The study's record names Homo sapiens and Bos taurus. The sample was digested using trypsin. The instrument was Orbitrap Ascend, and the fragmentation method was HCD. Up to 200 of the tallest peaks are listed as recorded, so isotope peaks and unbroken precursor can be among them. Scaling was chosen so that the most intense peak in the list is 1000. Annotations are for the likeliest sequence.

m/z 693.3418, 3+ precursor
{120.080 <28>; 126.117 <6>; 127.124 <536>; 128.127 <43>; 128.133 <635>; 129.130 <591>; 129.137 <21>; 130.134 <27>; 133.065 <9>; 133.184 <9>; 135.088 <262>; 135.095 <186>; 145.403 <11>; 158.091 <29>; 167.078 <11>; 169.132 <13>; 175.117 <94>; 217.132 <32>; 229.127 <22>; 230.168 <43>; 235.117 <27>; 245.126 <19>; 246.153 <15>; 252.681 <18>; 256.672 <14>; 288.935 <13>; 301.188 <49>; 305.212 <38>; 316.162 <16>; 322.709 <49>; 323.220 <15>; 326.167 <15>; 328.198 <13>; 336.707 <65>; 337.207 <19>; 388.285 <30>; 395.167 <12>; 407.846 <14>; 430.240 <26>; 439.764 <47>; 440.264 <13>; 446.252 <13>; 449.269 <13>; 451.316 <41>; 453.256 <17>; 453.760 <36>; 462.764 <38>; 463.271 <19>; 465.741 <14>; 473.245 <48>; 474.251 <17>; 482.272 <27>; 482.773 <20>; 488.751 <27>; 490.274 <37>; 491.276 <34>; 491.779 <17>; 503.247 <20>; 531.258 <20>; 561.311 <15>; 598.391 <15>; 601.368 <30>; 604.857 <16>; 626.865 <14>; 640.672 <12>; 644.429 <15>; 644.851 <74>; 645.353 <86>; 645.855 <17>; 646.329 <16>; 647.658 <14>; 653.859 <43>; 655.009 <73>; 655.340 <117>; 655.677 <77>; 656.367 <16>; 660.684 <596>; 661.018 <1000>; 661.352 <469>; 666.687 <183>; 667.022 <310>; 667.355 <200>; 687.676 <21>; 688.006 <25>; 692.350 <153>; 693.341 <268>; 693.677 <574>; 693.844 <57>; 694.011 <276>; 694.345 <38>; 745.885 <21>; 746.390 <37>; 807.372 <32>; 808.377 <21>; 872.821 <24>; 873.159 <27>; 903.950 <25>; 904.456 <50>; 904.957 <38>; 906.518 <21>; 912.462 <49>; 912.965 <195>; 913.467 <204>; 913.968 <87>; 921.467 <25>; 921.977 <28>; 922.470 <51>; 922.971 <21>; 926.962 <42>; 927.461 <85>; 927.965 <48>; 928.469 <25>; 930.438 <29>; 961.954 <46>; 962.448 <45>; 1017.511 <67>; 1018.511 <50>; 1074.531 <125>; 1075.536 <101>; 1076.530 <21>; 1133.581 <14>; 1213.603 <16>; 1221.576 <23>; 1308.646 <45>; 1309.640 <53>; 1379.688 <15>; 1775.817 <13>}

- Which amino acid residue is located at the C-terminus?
  Arginine (R)

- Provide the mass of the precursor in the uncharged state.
  The value is 2077.004 Da, the product of (m/z − 1.00728) and 3.

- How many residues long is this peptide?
  It has 16 residues.

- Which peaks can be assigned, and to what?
    120.08 imm. F
  126.12 reporter ion
  127.12 reporter ion
  128.13 reporter ion
  128.13 reporter ion
  129.13 reporter ion
  129.14 reporter ion
  130.13 reporter ion
  158.09 y_1-NH3
  175.12 y_1
  229.13 y_2-NH3
  246.15 y_2
  301.19 b_3-H3PO4^2
  305.21 tag ion
  316.16 internal APF
  326.17 internal PLD
  336.71 b_4-H3PO4^2
  337.21 b_4-H3PO4^2+i
  453.76 b_6-H3PO4^2
  473.25 y_4-NH3
  474.25 y_4-NH3+i
  482.27 b_7-H3PO4^2
  482.77 b_7-H3PO4^2+i
  490.27 y_4
  531.26 b_7^2
  561.31 y_5
  601.37 b_3-H3PO4
  644.85 b_10-H3PO4^2
  645.35 b_10-H3PO4^2+i
  645.86 b_10-H3PO4^2+2i
  660.68 prec-H3PO4^3
  661.02 prec-H3PO4^3+i
  661.35 prec-H3PO4^3+2i
  687.68 prec-NH3^3
  688.01 prec-NH3^3+i
  693.34 prec^3
  693.68 prec^3+i
  694.01 prec^3+2i
  694.35 prec^3+3i
  745.89 b_12-H3PO4^2
  746.39 b_12-H3PO4^2+i
  807.37 y_7
  808.38 y_7+i
  906.52 b_6-H3PO4
  1017.51 y_9
  1018.51 y_9+i
  1074.53 y_10
  1075.54 y_10+i
  1076.53 y_10+2i
  1308.65 y_12
  1309.64 y_12+i
  1379.69 y_13

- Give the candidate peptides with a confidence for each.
  [TMTpro]-RAS[Phospho]APHGPLDMAPFAR
Posterior probability: 0.99

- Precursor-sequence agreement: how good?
  The m/z calculates to 693.3490, so the error is -10.5 ppm.

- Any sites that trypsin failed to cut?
  1 left uncut: after R1.

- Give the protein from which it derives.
  Sesquipedalian-1 (PHETA1, Q8N4B1, Homo sapiens), residues 211 to 226.